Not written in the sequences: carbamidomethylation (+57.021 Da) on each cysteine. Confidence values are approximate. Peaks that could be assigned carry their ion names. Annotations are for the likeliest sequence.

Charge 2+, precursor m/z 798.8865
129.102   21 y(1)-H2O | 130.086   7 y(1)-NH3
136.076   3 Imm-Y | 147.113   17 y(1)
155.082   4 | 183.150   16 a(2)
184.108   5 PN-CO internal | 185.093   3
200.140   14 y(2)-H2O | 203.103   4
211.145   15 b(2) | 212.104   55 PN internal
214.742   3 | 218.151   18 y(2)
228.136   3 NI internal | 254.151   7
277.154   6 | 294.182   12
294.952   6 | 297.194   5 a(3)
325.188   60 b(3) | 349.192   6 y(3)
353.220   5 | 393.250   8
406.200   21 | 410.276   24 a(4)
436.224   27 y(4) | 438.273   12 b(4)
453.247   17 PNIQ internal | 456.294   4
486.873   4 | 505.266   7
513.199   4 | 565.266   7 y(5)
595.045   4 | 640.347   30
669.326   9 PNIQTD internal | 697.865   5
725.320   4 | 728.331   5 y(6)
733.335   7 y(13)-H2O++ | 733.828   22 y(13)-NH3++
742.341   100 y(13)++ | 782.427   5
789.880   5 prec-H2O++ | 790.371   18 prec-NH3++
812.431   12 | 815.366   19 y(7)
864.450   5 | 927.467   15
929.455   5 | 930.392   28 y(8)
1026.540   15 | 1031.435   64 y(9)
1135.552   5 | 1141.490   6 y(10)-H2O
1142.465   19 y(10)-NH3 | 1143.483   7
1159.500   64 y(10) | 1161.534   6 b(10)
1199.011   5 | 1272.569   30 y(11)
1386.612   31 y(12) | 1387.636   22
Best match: IPNIQTDSYESMAK
Reliability: 99%
Calculated monoisotopic mass: 1595.7501 Da
From protein: Zinc finger protein Pegasus (IKZF5, Q9H5V7)
Protein positions: 219-232

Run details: In terms of species, the sample is from Homo sapiens. The spectra were recorded with HCD fragmentation.